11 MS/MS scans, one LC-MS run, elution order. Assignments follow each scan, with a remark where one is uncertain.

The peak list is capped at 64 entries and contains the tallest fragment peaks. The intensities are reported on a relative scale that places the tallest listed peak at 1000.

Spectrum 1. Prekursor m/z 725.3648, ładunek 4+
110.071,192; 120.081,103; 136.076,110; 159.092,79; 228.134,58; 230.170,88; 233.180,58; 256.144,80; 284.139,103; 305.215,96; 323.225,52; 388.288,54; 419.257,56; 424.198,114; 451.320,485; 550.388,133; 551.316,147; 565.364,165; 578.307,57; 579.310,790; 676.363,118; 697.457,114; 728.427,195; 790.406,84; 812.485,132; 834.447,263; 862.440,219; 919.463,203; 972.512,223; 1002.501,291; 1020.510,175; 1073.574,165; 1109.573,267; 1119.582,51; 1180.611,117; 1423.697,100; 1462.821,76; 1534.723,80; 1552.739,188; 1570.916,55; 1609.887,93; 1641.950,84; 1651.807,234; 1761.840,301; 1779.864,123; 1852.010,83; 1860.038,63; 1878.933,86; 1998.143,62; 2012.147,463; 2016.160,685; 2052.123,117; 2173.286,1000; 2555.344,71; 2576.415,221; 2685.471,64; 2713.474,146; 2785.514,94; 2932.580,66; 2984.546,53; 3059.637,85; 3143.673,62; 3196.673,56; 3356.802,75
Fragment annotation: 579.310 = b2, 451.320 = y1, 1761.840 = y12-H2O, 1002.501 = b6-H2O, 1109.573 = y6, 834.447 = a4, 1651.807 = y11, 972.512 = y5, 862.440 = b4, 919.463 = b5, 110.071 = Imm-H, 1552.739 = y10, 1020.510 = b6, 551.316 = a2, 550.388 = y2, 812.485 = y4, 1779.864 = y12, 676.363 = b3, 1180.611 = y7, 697.457 = y3, 136.076 = Imm-Y, 120.081 = Imm-F, 284.139 = internal PW, 1423.697 = y9, 305.215 = intact tag, 1878.933 = y13, 1534.723 = y10-H2O, 256.144 = internal PW-CO, 159.092 = Imm-W, 228.134 = internal VQ, 1119.582 = b7
Proposed peptide: [TMTpro]-Q[Ammonia-loss]YPWGTVQVENEAHC[Carbamidomethyl]DFVK[TMTpro] - 75%; or anything else - 25%

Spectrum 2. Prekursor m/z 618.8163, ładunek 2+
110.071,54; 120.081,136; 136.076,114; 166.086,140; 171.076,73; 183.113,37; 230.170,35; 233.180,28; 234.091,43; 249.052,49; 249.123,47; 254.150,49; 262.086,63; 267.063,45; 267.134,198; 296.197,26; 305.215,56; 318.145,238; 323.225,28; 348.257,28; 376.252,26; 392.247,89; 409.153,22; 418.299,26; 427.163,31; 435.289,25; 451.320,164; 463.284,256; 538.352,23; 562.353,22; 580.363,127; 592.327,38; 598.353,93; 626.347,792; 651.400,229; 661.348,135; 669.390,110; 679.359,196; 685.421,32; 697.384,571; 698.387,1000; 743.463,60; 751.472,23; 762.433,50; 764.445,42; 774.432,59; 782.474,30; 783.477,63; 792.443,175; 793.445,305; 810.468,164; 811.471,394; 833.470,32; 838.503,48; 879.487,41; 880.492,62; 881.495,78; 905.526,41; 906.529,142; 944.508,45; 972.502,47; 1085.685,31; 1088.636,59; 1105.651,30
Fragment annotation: 626.347 = b3, 697.384 = b4, 463.284 = b2, 267.134 = y2, 810.468 = b5, 166.086 = y1, 120.081 = Imm-F, 136.076 = Imm-Y, 669.390 = a4, 598.353 = a3, 392.247 = b1, 305.215 = intact tag, 249.123 = y2-H2O, 427.163 = y3, 782.474 = a5, 435.289 = a2, 409.153 = y3-H2O
Proposed peptide: [TMTpro]-SAYALC[Carbamidomethyl]TF - 99%
Formula: C50[13C]7H86N10[15N]2O16S | Theoretical neutral mass: 1235.6181 Da | Precursor error: -0.0 ppm | Protein: Inosine triphosphate pyrophosphatase (Itpa, D3ZW55) | Taxon: Rattus norvegicus | Cleavage: one end was not made by the enzyme | Residues the ladder does not order: none

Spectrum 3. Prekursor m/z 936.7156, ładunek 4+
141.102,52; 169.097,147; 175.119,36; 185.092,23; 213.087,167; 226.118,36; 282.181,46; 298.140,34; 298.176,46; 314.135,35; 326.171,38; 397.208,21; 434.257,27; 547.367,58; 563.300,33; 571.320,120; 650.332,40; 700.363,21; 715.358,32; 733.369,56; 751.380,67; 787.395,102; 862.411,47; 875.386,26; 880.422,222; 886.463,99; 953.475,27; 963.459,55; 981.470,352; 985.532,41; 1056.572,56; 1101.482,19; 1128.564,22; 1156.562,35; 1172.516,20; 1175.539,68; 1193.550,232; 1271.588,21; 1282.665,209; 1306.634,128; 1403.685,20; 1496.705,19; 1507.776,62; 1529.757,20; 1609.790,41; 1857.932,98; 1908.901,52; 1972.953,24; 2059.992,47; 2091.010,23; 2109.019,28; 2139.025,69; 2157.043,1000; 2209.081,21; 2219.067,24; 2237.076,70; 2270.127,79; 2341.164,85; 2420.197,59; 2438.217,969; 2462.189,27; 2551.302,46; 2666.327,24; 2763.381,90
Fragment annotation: 2157.043 = y20, 2438.217 = y23, 981.470 = b6, 1193.550 = b8, 880.422 = b5, 1282.665 = y12, 213.087 = internal PD, 169.097 = internal PA, 1306.634 = b9, 571.320 = y5, 787.395 = y7, 886.463 = y8, 2763.381 = y26, 2341.164 = y22, 2270.127 = y21, 2237.076 = b18, 2139.025 = y20-H2O, 1175.539 = b8-H2O, 751.380 = b4, 1507.776 = y14, 2420.197 = y23-H2O, 1056.572 = y10, 733.369 = b4-H2O, 963.459 = b6-H2O, 141.102 = internal PA-CO, 1908.901 = b15, 2059.992 = y19, 862.411 = b5-H2O, 298.176 = internal IPS, 2551.302 = y24, 282.181 = internal IPA, 985.532 = y9, 650.332 = b3, 326.171 = internal PDI, 175.119 = y1, 226.118 = internal QP, 314.135 = internal TPD, 298.140 = internal PEA, 563.300 = b2, 2109.019 = b17, 2462.189 = b20, 953.475 = a6, 434.257 = b1, 1972.953 = y18, 2219.067 = b18-H2O, 2666.327 = y25, 185.092 = internal PS, 2091.010 = b17-H2O, 2209.081 = a18, 397.208 = internal DIPA, 700.363 = y6, 1403.685 = b10
Proposed peptide: [TMTpro]-EESTETPDIPAIPSDVTQPQPEAVVSEPAEVR and a sodium ion in place of a proton (+21.982 Da), position not fixed by the fragments - 90%
Protein: Microtubule-associated protein 2 (Map2, P15146) | Taxon: Rattus norvegicus

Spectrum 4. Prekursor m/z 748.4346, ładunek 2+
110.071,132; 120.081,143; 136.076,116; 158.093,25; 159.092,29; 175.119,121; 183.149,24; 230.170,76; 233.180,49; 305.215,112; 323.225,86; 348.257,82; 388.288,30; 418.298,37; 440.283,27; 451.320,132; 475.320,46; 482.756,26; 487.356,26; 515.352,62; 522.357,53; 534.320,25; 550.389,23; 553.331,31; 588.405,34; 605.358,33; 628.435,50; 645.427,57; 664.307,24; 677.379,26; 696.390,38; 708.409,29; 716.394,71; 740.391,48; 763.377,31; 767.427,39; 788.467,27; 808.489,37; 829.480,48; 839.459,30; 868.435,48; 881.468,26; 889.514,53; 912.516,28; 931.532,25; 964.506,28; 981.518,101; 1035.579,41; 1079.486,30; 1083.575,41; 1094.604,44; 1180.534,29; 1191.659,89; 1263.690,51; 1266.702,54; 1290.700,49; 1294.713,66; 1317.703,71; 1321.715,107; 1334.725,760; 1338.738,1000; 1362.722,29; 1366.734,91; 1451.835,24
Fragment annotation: 120.081 = Imm-F, 175.119 = y1, 305.215 = intact tag, 981.518 = y8, 515.352 = b2, 889.514 = b5, 628.435 = b3, 868.435 = y7, 1094.604 = y9, 708.409 = y6, 788.467 = b4, 487.356 = a2, 158.093 = y1-NH3
Proposed peptide: [TMTpro]-PILC[Carbamidomethyl]TFLTAR - 90%
Formula: C62[13C]7H115N15[15N]2O17S | Theoretical neutral mass: 1494.8553 Da | Precursor error: -0.4 ppm | Protein: Neurochondrin (Ncdn, O35095) | Taxon: Rattus norvegicus | Cleavage: one end was not made by the enzyme | Residues the ladder does not order: F6-A9

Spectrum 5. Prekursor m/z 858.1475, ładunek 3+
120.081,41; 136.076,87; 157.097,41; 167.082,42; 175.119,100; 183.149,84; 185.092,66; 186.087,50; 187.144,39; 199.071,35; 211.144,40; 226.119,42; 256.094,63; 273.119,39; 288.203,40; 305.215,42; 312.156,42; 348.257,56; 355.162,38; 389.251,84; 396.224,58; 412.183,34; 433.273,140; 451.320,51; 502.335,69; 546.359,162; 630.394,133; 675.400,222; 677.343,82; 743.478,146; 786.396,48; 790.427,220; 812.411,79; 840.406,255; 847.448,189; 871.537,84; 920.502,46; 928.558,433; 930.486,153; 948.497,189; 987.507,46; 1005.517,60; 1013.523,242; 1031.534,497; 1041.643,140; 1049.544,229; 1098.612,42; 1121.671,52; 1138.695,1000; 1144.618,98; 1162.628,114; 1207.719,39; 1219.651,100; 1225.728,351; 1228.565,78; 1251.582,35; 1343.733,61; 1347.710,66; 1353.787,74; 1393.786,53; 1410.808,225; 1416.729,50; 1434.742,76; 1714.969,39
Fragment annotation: 1138.695 = y10, 1031.534 = b7-H2O, 928.558 = y8, 1225.728 = y11, 1049.544 = b7, 1410.808 = y13, 675.400 = b3, 790.427 = b4, 847.448 = b5, 948.497 = b6, 546.359 = b2, 930.486 = b6-H2O, 743.478 = y6, 433.273 = b1, 1041.643 = y9, 630.394 = y5, 1162.628 = b8, 175.119 = y1, 1219.651 = b9, 1144.618 = b8-H2O, 183.149 = internal PL-CO, 871.537 = y7, 389.251 = y3, 1434.742 = b11, 1353.787 = y12, 502.335 = y4, 185.092 = internal SP, 1347.710 = b10, 396.224 = internal PLGQ, 1393.786 = y13-NH3, 1121.671 = y10-NH3, 1416.729 = b11-H2O, 186.087 = internal GQ, 920.502 = a6, 305.215 = intact tag, 167.082 = internal SP-H2O, 157.097 = internal SP-CO, 288.203 = y2, 211.144 = internal PL, 1207.719 = y11-H2O, 273.119 = internal GQS
Proposed peptide: [TMTpro]-QLEN[Deamidated]GTTLGQSPLGQIQLTIR - 99%
Formula: C105[13C]7H191N29[15N]2O37 | Theoretical neutral mass: 2571.4193 Da | Precursor error: +0.5 ppm | Residues the ladder does not order: none

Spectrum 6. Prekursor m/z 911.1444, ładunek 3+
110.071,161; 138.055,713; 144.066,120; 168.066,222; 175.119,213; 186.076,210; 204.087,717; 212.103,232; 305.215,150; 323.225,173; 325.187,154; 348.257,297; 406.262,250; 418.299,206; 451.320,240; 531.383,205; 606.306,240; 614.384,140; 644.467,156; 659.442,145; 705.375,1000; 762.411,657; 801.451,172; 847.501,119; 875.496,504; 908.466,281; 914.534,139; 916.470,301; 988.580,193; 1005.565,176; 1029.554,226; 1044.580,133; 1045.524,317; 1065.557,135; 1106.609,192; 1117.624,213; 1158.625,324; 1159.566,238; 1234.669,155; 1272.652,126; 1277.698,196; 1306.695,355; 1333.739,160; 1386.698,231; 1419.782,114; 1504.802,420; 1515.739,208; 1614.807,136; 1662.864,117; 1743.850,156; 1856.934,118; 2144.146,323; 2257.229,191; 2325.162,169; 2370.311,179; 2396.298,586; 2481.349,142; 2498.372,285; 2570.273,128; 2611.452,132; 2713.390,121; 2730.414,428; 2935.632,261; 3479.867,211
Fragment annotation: 762.411 = b4, 875.496 = b5, 1045.524 = y8, 908.466 = y7, 406.262 = b1, 1159.566 = y9, 1386.698 = y11, 175.119 = y1, 1117.624 = b7, 1515.739 = y12, 988.580 = b6, 110.071 = Imm-H, 1743.850 = y14, 305.215 = intact tag, 1614.807 = y13, 1272.652 = y10, 847.501 = a5, 1856.934 = y15
Proposed peptide: [TMTpro]-TPW[Oxidation]GIIEVENLNHC[Carbamidomethyl]EFALLR - 60%; or [TMTpro]-TP[Oxidation]WGIIEVENLNHC[Carbamidomethyl]EFALLR - 10%; or anything else - 30%
Too few site-determining ions to place the modification firmly.

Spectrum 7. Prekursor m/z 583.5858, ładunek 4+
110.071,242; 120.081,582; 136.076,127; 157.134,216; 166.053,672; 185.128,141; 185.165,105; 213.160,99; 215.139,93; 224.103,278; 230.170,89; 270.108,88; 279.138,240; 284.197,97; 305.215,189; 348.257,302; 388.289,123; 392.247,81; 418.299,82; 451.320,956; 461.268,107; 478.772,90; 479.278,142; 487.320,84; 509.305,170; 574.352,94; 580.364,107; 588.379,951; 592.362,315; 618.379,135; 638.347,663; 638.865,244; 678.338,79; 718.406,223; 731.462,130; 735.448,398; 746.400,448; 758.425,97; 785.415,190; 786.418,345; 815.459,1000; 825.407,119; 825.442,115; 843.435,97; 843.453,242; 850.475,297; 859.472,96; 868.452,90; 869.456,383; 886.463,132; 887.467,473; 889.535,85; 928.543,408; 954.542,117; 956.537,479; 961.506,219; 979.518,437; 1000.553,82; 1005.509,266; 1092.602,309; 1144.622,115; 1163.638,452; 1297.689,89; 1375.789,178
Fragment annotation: 815.459 = a6, 451.320 = y1, 588.379 = y2, 120.081 = Imm-F, 956.537 = b7, 1163.638 = y7, 746.400 = b5, 979.518 = y5, 928.543 = a7, 735.448 = y3, 592.362 = b3, 1092.602 = y6, 850.475 = y4, 638.865 = y8++, 843.453 = b6, 110.071 = Imm-H, 718.406 = a5, 961.506 = y5-H2O, 157.134 = internal LA-CO, 305.215 = intact tag, 1375.789 = y9, 479.278 = b2, 185.128 = internal LA, 825.442 = b6-H2O, 461.268 = b2-H2O, 185.165 = internal IV-CO, 213.160 = internal IV, 284.197 = internal VLA, 574.352 = b3-H2O, 392.247 = b1
Proposed peptide: [TMTpro]-SSLD[Dehydrated]GPIVLAIEDFHK[TMTpro] - 85%; or anything else - 15%
Formula: C95[13C]14H173N21[15N]4O30 | Theoretical neutral mass: 2330.3131 Da | Precursor error: +0.4 ppm | Protein: Cytoplasmic FMR1-interacting protein (Cyfip2, A0A0G2JT63) | Taxon: Rattus norvegicus | Residues the ladder does not order: D4-G5

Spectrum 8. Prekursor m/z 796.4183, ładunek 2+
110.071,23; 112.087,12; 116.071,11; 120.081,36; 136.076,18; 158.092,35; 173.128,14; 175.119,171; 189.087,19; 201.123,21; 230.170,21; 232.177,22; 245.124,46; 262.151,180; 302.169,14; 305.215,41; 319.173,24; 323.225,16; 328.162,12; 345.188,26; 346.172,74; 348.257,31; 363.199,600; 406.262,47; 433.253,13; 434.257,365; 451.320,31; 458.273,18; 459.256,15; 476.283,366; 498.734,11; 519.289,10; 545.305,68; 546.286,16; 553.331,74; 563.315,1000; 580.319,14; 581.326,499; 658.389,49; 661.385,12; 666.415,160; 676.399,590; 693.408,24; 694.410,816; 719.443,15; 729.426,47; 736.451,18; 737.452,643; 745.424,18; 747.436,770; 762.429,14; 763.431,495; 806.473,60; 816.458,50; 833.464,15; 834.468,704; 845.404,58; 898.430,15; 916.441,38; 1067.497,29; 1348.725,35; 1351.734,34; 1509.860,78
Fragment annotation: 563.315 = y5, 694.410 = b3, 747.436 = y7, 363.199 = y3, 676.399 = y6, 581.326 = b2, 476.283 = y4, 434.257 = b1, 262.151 = y2, 175.119 = y1, 666.415 = a3, 553.331 = a2, 346.172 = y3-NH3, 545.305 = y5-H2O, 845.404 = b4, 658.389 = y6-H2O, 406.262 = a1, 729.426 = y7-H2O, 245.124 = y2-NH3, 305.215 = intact tag, 916.441 = b5, 120.081 = Imm-F, 158.092 = y1-NH3, 345.188 = y3-H2O, 201.123 = internal LS, 189.087 = internal TS, 458.273 = y4-H2O, 546.286 = y5-NH3, 459.256 = y4-NH3, 898.430 = y8, 173.128 = internal LS-CO, 302.169 = internal SIT, 112.087 = Imm-R-NH3
Proposed peptide: [TMTpro]-EFIC[Trioxidation]ALSITSR - 90%
Formula: C62[13C]7H115N15[15N]2O23S | Theoretical neutral mass: 1590.8248 Da | Precursor error: -1.7 ppm | Protein: Visinin-like protein 1 (Vsnl1, P62762) | Taxon: Rattus norvegicus | Residues the ladder does not order: none

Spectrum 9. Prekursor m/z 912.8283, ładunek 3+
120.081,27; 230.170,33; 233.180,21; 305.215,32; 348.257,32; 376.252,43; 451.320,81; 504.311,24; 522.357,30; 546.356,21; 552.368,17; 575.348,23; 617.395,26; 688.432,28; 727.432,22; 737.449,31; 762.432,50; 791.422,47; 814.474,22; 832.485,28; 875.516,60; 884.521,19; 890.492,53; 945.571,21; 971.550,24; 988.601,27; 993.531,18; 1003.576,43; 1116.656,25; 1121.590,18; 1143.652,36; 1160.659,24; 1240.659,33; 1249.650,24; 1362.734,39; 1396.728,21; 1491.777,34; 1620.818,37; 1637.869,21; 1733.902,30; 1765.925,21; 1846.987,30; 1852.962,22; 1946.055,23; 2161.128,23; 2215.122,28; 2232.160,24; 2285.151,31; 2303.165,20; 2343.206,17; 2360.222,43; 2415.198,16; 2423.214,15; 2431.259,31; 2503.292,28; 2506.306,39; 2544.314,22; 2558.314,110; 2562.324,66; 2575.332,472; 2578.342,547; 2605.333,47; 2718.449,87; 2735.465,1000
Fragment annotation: 451.320 = y1, 890.492 = b6, 791.422 = b5, 376.252 = b1, 1003.576 = b7, 1620.818 = y11, 1491.777 = y10, 348.257 = a1, 305.215 = intact tag, 737.449 = y4, 522.357 = y2, 1733.902 = y12, 1846.987 = y13, 2215.122 = b17, 120.081 = Imm-F, 1116.656 = b8, 504.311 = b2, 971.550 = y6, 1946.055 = y14, 575.348 = b3, 1852.962 = b14, 1637.869 = b12, 1396.728 = b10, 1765.925 = b13, 884.521 = y5, 2343.206 = y18-H2O
Proposed peptide: [TMTpro]-AQASEVLLEELQQSFSQAK[TMTpro], carrying a sodium ion in place of a proton (+21.982 Da) at an undetermined site - 90%
Protein: Rab GTPase-binding effector protein 1 (Rabep1, O35550) | Taxon: Rattus norvegicus

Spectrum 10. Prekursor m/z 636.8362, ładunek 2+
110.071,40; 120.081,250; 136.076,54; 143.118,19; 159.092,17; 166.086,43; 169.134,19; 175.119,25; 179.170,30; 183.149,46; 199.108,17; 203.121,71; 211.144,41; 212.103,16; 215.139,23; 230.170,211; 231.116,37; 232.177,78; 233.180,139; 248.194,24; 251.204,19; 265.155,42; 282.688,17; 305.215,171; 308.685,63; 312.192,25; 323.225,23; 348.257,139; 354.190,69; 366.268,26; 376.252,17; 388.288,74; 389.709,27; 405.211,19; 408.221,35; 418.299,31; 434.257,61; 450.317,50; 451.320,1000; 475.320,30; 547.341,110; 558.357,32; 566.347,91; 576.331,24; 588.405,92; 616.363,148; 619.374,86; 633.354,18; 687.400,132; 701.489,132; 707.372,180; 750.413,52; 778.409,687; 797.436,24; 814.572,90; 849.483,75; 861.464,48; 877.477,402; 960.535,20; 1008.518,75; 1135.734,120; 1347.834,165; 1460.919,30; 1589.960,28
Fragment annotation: 778.409 = b4, 877.477 = b5, 120.081 = Imm-F, 707.372 = b3, 305.215 = intact tag, 547.341 = b2, 1008.518 = b6, 849.483 = a5, 434.257 = b1, 750.413 = a4, 166.086 = y1, 265.155 = y2
Proposed peptide: [TMTpro]-ELC[Carbamidomethyl]AVMVF - 99%
Formula: C51[13C]7H94N10[15N]2O15S2 | Theoretical neutral mass: 1271.6579 Da | Precursor error: -0.0 ppm | Protein: Rap guanine nucleotide exchange factor 2 (Rapgef2, F1M386) | Taxon: Rattus norvegicus | Cleavage: one end was not made by the enzyme | Residues the ladder does not order: none

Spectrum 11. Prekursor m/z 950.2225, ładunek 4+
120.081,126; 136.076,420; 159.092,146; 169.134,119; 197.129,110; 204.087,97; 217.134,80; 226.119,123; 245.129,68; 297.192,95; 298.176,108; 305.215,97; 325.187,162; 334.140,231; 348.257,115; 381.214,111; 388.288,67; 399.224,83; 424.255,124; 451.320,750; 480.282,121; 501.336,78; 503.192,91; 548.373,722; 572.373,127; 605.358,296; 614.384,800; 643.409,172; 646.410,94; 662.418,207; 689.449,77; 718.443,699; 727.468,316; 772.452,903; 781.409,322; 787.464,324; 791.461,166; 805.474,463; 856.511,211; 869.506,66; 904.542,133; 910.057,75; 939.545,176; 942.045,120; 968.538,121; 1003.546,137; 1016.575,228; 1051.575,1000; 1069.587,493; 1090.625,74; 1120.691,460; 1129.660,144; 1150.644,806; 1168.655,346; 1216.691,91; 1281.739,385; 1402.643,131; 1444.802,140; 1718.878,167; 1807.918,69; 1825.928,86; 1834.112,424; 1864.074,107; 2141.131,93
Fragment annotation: 772.452 = b5, 451.320 = y1, 548.373 = y2, 136.076 = Imm-Y, 1016.575 = b7, 662.418 = y3, 643.409 = b4, 791.461 = y4, 159.092 = Imm-W, 1129.660 = b8, 904.542 = y5, 572.373 = b3, 120.081 = Imm-F, 305.215 = intact tag, 1216.691 = b9, 1825.928 = b15, 501.336 = b2, 1090.625 = y6, 1807.918 = b15-H2O, 869.506 = b6
Proposed peptide: [TMTpro]-PVAAEPFLSGTSSNYVEEMYC[Carbamidomethyl]AWLENPK[TMTpro] - 99%
Formula: C159[13C]14H259N35[15N]4O52S2 | Theoretical neutral mass: 3796.8614 Da | Precursor error: -0.1 ppm | Protein: 2-oxoglutarate dehydrogenase complex component E1 (Ogdh, Q5XI78) | Taxon: Rattus norvegicus | Cleavage: one end was not made by the enzyme | Residues the ladder does not order: P1-V2, G10-Y15, V16-A22

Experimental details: This sample is of Rattus norvegicus origin. Proteolysis was carried out with trypsin. Instrument of acquisition: Q Exactive HF.